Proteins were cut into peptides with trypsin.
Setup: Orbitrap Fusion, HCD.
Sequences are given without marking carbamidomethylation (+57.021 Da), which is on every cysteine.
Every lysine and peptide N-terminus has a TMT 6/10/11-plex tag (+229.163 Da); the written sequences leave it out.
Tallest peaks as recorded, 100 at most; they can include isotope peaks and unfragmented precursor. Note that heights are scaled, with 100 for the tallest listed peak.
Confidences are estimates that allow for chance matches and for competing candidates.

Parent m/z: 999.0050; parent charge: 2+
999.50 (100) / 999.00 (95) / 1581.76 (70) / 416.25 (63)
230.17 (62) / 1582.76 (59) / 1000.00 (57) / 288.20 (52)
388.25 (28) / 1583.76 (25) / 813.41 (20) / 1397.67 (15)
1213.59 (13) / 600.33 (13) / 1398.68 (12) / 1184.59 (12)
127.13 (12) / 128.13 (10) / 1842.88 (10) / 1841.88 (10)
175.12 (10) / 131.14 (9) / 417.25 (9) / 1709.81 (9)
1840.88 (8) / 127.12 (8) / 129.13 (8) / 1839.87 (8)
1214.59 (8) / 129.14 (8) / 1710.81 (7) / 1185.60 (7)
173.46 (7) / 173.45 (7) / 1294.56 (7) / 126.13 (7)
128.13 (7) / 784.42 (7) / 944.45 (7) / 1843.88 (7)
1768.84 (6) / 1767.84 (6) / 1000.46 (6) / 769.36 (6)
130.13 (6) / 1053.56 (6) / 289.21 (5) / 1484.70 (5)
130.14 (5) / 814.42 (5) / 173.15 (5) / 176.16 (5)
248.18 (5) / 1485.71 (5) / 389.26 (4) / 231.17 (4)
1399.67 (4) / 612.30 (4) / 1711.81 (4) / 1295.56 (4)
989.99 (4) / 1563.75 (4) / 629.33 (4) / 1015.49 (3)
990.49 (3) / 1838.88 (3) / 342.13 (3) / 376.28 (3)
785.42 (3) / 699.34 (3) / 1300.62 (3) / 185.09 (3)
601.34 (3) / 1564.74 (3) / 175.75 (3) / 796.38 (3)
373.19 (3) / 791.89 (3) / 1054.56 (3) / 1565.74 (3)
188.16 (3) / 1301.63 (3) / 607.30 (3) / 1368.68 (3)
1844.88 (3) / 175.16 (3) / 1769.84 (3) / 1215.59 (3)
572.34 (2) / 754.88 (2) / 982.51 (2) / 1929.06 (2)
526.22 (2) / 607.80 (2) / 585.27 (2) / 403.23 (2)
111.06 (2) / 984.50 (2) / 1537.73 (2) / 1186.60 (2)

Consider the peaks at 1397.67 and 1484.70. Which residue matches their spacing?
They sit 87.03 apart, and that matches serine (S) (residue mass 87.03).

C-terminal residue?
The residue is arginine (R).

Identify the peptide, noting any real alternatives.
WPSPSPTAMPSPEDLR
Certainty: 99%

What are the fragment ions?
126.13 → reporter
127.12 → reporter
127.13 → reporter
128.13 → reporter
128.13 → reporter
129.13 → reporter
129.14 → reporter
130.13 → reporter
130.14 → reporter
131.14 → reporter
175.12 → y1
185.09 → internal-PS
230.17 → whole tag
231.17 → whole tag isotope
288.20 → y2
289.21 → y2 isotope
342.13 → internal-PED
388.25 → a1
389.26 → a1 isotope
403.23 → y3
416.25 → b1
417.25 → b1 isotope
526.22 → internal-PSPED
572.34 → a3
585.27 → internal-PSPTAM
600.33 → b3
601.34 → b3 isotope
607.30 → y11++
607.80 → y11++ isotope
612.30 → y5-NH3
629.33 → y5
699.34 → y13++
784.42 → b5
785.42 → b5 isotope
796.38 → y7-NH3
813.41 → y7
814.42 → y7 isotope
944.45 → y8
982.51 → b7
989.99 → precursor-H2O++
990.49 → precursor-H2O++ isotope
999.00 → precursor++
999.50 → precursor++ isotope
1000.00 → precursor++ 2nd isotope
1015.49 → y9
1053.56 → b8
1054.56 → b8 isotope
1184.59 → b9
1185.60 → b9 isotope
1186.60 → b9 2nd isotope
1213.59 → y11
1214.59 → y11 isotope
1215.59 → y11 2nd isotope
1300.62 → y12
1301.63 → y12 isotope
1368.68 → b11
1397.67 → y13
1398.68 → y13 isotope
1484.70 → y14
1485.71 → y14 isotope
1563.75 → y15-H2O
1564.74 → y15-NH3
1565.74 → y15-NH3 isotope
1581.76 → y15
1582.76 → y15 isotope
1583.76 → y15 2nd isotope
1709.81 → b14
1710.81 → b14 isotope
1711.81 → b14 2nd isotope

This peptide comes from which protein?
Protein MENT (MENT, Q9BUN1), residues 185 to 200.